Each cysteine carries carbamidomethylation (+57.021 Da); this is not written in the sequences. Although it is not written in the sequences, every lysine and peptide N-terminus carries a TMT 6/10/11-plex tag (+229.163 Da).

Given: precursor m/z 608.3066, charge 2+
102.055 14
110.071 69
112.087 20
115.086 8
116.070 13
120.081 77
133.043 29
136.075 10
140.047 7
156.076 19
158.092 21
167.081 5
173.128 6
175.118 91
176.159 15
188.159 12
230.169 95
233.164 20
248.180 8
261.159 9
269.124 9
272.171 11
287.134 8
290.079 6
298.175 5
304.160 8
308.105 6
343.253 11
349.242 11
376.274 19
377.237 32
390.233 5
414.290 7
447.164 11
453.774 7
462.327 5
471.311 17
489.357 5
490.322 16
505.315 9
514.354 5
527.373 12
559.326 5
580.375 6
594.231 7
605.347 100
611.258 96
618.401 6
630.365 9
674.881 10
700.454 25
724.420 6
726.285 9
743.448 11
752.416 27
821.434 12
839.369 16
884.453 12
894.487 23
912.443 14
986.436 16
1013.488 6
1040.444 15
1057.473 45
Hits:
1. FLDFCER: 0.99
Modifications: only the fixed ones
Cleavages seen: 6 of 6
Protein match: Calponin-homology (CH) domain-containing protein (NEMVEDRAFT_v1g200103, A7RPE4)
Precursor neutral mass: 1214.599 Da
Residues the ladder does not order: none
Matched peaks:
605.347,b3
611.258,y4
230.169,cleaved tag
175.118,y1
120.081,imm. F
377.237,b1
133.043,imm. C(cam)
752.416,b4
158.092,y1-17
112.087,imm. R-17
490.322,b2
839.369,y6
912.443,b5
102.055,imm. E
884.453,a5
349.242,a1
447.164,y3-17
726.285,y5
287.134,y2-17
304.160,y2
594.231,y4-17
290.079,int(CE)
308.105,int(FC)
724.420,a4
462.327,a2

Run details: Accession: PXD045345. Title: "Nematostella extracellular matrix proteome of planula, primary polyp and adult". The sample under study is from Nematostella vectensis. Experimental condition: material: decellularized mesoglea (extracellular matrix). Enzyme used for proteolysis: trypsin. Recorded on Q Exactive.